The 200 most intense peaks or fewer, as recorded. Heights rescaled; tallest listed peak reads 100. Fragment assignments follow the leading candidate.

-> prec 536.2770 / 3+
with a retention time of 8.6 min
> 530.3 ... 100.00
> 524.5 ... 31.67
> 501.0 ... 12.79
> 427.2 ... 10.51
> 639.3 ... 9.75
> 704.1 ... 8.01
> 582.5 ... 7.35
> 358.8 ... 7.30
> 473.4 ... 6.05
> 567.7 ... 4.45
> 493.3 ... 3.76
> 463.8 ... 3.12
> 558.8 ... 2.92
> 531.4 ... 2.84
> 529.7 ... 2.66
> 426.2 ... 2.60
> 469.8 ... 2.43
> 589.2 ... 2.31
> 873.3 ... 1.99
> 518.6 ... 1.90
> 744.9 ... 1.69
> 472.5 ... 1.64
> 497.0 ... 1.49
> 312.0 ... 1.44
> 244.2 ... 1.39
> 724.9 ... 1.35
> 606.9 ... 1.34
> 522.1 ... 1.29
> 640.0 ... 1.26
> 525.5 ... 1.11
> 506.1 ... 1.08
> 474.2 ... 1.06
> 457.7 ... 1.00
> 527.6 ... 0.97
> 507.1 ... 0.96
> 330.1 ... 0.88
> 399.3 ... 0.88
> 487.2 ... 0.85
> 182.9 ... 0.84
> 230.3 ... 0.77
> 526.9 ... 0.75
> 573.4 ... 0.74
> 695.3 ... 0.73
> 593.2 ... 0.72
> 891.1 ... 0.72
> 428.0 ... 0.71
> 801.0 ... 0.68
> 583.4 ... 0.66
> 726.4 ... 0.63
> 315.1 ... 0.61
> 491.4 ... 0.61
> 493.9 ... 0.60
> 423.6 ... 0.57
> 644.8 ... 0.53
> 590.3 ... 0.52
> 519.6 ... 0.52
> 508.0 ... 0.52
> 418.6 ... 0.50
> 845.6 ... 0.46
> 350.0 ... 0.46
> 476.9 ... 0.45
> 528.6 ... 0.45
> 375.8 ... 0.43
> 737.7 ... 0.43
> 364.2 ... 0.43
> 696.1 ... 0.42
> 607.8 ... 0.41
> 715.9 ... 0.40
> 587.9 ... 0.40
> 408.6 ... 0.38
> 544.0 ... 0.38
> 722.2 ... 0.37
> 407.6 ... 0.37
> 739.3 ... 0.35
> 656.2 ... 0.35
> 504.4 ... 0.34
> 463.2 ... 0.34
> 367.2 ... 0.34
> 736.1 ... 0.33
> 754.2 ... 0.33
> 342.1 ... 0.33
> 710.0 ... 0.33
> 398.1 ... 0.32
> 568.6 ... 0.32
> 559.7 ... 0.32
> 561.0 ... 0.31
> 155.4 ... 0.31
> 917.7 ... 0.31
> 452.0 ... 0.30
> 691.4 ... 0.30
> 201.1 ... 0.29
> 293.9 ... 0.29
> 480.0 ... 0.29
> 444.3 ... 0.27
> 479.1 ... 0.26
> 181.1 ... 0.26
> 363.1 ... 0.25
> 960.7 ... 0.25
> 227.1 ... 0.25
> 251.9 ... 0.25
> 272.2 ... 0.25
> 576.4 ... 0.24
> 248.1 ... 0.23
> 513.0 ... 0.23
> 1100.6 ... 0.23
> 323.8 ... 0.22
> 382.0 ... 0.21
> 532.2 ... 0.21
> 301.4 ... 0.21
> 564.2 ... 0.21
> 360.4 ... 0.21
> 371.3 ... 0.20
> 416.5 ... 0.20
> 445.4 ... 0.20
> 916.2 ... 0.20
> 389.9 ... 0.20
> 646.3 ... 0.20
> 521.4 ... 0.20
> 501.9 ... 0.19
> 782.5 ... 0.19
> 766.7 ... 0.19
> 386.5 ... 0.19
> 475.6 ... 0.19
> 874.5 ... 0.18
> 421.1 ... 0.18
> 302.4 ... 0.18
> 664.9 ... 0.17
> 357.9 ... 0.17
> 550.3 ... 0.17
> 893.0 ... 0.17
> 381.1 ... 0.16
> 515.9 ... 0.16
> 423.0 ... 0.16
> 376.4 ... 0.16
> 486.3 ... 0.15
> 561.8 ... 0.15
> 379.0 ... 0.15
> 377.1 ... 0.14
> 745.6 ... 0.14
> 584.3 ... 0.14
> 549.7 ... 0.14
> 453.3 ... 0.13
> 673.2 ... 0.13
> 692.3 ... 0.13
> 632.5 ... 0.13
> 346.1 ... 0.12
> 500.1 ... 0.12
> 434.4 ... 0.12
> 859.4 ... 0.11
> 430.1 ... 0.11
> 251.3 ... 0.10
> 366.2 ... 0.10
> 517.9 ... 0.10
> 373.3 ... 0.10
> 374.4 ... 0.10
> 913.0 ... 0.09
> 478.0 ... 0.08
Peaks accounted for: y4²⁺ (358.8), b4-H2O (426.2), y5²⁺ or b4-NH3 (427.2), y9³⁺ (469.8), y2 (473.4), y2+i (474.2), y10³⁺ (493.3), y6²⁺ (501.0), parent-H2O³⁺ (530.3), b9-H2O²⁺ (558.8), b9²⁺ (567.7), y7²⁺ (582.5), b5-H2O (589.2), b5-H2O+i (590.3), y8²⁺ (639.3), y9²⁺ (704.1)
Candidate peptides:
- EAENYFHSRPK[TMT6plex], almost certain
Modified residues: a TMT 6/10/11-plex tag on K11; Molecular formula: C69[13C]4H108N19[15N]O21; Calculated monoisotopic mass: 1605.8102 Da; Mass error: -0.7 ppm; Explained intensity: 64%; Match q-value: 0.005; Protein's organism: Mus musculus; Stretches of unproven order: F6-H7, S8-R9, P10-K11

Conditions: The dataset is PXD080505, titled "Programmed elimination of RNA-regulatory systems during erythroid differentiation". Species listed for the study: Homo sapiens and Mus musculus. Sorted reticulocytes lysed in urea, reduced/alkylated, chloroform-methanol precipitated, Trypsin/LysC digested, TMT labeled, pooled, basic pH reversed-phase fractionated (12 fractions), nanoLC on Accucore C18, Orbitrap Lumos/Ascend with FAIMS in SPS-MS3 mode. Conditions of this sample: material: sorted blood reticulocytes; method: TMT multiplexed, SPS-MS3 with FAIMS; fraction: BPRP fraction 09. The proteins were cleaved with trypsin. Note that fragmentation was by CID. Fragment tolerance: 0.5 m/z.